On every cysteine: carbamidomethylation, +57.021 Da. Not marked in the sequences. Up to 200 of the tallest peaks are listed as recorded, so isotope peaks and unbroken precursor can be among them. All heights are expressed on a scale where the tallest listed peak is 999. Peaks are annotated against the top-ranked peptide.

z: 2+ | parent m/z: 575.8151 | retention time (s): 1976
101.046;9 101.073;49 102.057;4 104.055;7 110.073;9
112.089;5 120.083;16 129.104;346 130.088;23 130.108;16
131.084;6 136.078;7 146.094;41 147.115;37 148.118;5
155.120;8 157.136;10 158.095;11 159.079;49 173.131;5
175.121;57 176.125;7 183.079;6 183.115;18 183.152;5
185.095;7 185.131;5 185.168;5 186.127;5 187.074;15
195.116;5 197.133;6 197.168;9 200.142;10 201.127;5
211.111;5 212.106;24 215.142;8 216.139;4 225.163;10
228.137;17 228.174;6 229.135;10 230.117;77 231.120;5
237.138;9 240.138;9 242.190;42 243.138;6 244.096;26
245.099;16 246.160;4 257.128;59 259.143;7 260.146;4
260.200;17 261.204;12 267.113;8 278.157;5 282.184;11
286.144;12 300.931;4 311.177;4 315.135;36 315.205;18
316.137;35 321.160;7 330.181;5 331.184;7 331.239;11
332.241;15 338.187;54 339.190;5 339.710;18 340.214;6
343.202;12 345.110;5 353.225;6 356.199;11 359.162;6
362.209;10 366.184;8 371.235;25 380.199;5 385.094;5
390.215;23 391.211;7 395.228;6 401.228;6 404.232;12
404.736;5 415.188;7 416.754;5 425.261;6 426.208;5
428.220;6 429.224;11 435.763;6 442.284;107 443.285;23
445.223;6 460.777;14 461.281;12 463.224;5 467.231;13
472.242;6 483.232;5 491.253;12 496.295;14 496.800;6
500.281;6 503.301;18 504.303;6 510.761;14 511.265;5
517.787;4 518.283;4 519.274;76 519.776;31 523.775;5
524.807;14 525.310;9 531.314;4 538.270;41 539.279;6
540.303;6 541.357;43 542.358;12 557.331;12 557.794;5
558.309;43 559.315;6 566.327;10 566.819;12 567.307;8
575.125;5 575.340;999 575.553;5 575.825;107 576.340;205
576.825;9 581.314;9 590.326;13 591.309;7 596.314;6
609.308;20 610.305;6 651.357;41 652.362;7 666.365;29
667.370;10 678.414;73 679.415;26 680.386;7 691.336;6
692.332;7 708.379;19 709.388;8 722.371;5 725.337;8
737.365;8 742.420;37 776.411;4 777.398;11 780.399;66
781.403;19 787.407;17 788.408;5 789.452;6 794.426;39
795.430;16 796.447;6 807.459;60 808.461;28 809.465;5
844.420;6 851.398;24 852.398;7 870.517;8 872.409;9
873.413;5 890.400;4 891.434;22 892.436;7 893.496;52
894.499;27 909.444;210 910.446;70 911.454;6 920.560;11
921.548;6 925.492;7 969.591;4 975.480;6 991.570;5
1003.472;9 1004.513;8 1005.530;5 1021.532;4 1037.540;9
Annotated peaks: 175.121 [y1 +R], 338.187 [y2 +Y], 467.231 [y3 +E], 538.270 [y4 +A], 651.357 [y5 +L], 780.399 [y6 +E], 909.444 [y7 +E], 1037.540 [y8 +K], 519.274 [y8++], 242.190 [b2 +LK], 371.235 [b3 +E], 500.281 [b4 +E], 158.095 [y1-NH3], 321.160 [y2-NH3], 891.434 [y7-H2O], 510.761 [y8-NH3++], 225.163 [b2-NH3], 353.225 [b3-H2O], 567.307 [precursor-NH3++], 102.057 [imm E], 112.089 [imm R-NH3], 136.078 [imm Y], 176.125 [y1 M+1], 339.190 [y2 M+1], 511.265 [y8-NH3++ M+1], 519.776 [y8++ M+1], 539.279 [y4 M+1], 652.362 [y5 M+1], 781.403 [y6 M+1], 892.436 [y7-H2O M+1], 910.446 [y7 M+1], 911.454 [y7 M+2]
First choice: LKEELAEYR, 0.99
Formula: C51H83N13O17 | Calculated monoisotopic mass: 1149.6030 Da | Explained intensity: 19% | Backbone bonds with an ion: 8 of 8 | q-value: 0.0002 | Protein match: Chorismate synthase (aroC, A0A2R8A3T9) | Position in protein: 374-382 | Order not shown by the fragments: none

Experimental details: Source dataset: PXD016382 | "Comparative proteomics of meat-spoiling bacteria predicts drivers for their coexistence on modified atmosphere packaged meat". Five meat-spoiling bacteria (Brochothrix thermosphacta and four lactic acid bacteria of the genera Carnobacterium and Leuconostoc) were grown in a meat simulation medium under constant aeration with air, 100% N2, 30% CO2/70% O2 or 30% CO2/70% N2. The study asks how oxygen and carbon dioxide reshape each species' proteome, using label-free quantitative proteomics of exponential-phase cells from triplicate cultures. The sample: material: bacterial cells; medium: meat simulation medium; time: exponential growth phase. Proteolysis was carried out with trypsin. Spectra were acquired by HCD fragmentation; the instrument was Q Exactive HF-X.